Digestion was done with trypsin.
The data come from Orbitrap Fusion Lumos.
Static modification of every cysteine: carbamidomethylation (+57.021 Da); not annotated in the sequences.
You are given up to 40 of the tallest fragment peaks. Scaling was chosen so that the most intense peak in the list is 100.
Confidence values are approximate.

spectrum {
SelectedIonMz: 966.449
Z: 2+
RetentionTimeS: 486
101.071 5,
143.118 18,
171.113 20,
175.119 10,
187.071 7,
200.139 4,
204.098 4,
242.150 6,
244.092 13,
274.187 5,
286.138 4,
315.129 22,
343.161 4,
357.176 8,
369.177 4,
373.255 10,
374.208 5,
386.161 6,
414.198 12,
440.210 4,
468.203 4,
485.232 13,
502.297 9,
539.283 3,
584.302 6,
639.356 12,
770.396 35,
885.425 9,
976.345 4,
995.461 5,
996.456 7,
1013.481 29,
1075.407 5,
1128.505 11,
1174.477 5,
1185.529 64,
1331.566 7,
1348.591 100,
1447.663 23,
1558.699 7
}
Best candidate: AVADQVYGDQDMHEVVR 99%
Modified residues: none
Formula: C81H126N24O29S
Share of listed intensity explained: 90%
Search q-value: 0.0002
Measured neutral mass: 1930.883 Da
Residues whose order the peaks leave open: A1-V2
Ion assignments: Imm-Q (101.071), a(2) (143.118), b(2) (171.113), y(1) (175.119), AD internal (187.071), b(3) (242.150), DQ internal (244.092), y(2) (274.187), VAD internal (286.138), ADQ internal (315.129), DQV internal (343.161), b(4) (357.176), y(3) (373.255), VADQ internal (414.198), b(5) (485.232), y(4) (502.297), b(6) (584.302), y(5) (639.356), y(6) (770.396), y(7) (885.425), y(8)-NH3 (996.456), y(8) (1013.481), y(9) (1128.505), y(10) (1185.529), y(11)-NH3 (1331.566), y(11) (1348.591), y(12) (1447.663), y(13)-NH3 (1558.699)